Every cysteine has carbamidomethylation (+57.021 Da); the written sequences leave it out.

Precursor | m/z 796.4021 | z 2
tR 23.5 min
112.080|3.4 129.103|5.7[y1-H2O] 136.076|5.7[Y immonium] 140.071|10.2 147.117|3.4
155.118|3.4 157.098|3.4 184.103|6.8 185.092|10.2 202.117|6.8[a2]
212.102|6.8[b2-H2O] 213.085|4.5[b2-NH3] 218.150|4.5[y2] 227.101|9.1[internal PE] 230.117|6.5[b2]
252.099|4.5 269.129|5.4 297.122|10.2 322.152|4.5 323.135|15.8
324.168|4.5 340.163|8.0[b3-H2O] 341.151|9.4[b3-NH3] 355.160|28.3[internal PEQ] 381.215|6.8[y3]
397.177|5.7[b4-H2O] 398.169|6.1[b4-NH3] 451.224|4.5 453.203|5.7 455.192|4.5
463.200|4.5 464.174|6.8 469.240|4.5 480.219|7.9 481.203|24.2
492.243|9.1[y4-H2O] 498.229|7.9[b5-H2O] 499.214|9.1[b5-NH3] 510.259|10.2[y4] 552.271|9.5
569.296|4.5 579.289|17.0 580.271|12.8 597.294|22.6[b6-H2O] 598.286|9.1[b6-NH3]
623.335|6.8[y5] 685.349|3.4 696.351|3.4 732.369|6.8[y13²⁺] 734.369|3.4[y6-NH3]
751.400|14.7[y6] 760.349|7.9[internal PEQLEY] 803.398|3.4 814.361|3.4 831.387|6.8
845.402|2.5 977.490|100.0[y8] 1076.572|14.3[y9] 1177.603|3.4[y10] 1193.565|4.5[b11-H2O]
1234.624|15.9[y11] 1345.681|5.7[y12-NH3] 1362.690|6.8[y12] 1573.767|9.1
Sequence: QTQGTVPEQLEYAK (confidence 0.99)
Calculated monoisotopic mass: 1590.7890 Da | Error: +0.4 ppm | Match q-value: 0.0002 | Observed mass: 1590.790 Da | Residues the ladder does not order: P7-E8, A13-K14

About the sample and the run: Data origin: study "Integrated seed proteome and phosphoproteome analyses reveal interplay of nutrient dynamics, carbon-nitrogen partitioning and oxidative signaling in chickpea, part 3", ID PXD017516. The specimen is from Cicer arietinum. Phosphoproteome study of chickpea seeds across three sequential developmental phases (nutrient synthesis, accumulation and utilization), spanning the photoheterotrophic developing seed to mature and germinating seeds. TiO2-enriched phosphopeptides from each phase were analysed in triplicate. Sample details: material: seed; extract: TiO2 phosphopeptide enrichment. Enzyme used for proteolysis: trypsin. The data come from TripleTOF 6600.